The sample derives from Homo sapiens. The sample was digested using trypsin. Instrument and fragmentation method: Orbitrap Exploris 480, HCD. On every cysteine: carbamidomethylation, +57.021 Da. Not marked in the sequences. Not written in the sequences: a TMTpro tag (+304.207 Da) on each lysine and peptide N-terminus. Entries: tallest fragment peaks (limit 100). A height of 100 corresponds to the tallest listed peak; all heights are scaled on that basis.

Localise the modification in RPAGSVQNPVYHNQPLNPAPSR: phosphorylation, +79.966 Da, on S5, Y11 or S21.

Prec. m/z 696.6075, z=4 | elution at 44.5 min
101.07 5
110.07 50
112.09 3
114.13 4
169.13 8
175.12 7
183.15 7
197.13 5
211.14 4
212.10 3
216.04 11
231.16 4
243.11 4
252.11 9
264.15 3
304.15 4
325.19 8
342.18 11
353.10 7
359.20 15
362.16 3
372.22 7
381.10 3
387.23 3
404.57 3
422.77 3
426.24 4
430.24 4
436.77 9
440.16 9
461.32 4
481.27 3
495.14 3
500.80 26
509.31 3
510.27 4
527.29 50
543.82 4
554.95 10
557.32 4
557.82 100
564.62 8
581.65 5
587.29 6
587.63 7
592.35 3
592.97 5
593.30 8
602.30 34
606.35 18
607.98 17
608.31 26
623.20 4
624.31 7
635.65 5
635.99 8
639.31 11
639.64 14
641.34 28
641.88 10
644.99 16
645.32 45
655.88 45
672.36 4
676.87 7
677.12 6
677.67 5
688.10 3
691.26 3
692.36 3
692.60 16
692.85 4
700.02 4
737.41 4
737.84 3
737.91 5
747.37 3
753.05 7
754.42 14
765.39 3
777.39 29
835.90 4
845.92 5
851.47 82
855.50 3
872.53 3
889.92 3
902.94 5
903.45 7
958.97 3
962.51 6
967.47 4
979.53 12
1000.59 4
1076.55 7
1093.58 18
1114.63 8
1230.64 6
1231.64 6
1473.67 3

With the modification at Y11, the peptide reads RPAGSVQNPVY(ph)HNQPLNPAPSR. The site that agrees with b7²⁺ at 500.80, b8²⁺ at 557.82 and b10²⁺ at 655.88 is Y11 and not S5. With the modification on Y11 there is a fit to y5 at 527.29, b13³⁺ at 602.30 and y8 at 851.47; with it on S21 there is not.

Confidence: confident, 99%
Peaks accounted for:
immonium Q: 101.07
immonium H: 110.07
immonium R-NH3: 112.09
internal-PV-CO: 169.13
y1: 175.12
internal-PL-CO: 183.15
internal-PV: 197.13
internal-PL: 211.14
internal-NP: 212.10
immonium Y(ph): 216.04
b1²⁺: 231.16
internal-QN: 243.11
internal-HN: 252.11
y5²⁺: 264.15
internal-PLN: 325.19
y3-NH3: 342.18
internal-Y(ph)H-CO: 353.10
y3: 359.20
internal-Y(ph)H: 381.10
b5²⁺: 387.23
y8²⁺: 426.24
y4: 430.24
b6²⁺: 436.77
internal-PVY(ph): 440.16
b1: 461.32
y9-H2O²⁺: 481.27
internal-Y(ph)HN: 495.14
b7²⁺: 500.80
y5-NH3: 510.27
y5: 527.29
b8²⁺: 557.82
b13³⁺: 602.30
b9²⁺: 606.35
internal-Y(ph)HNQ: 623.20
y6-NH3: 624.31
y6: 641.34
b14³⁺: 644.99
b10²⁺: 655.88
internal-PVY(ph)HN: 691.26
prec-NH3⁴⁺: 692.36
b17³⁺: 753.05
y7: 754.42
b11²⁺: 777.39
b12²⁺: 845.92
y8: 851.47
b6-NH3: 855.50
b6: 872.53
b13²⁺: 902.94
b13²⁺ M+1: 903.45
y9-NH3: 962.51
y9: 979.53
b7: 1000.59
y10-NH3: 1076.55
y10: 1093.58
b8: 1114.63
y11: 1230.64
y11 M+1: 1231.64
y12: 1473.67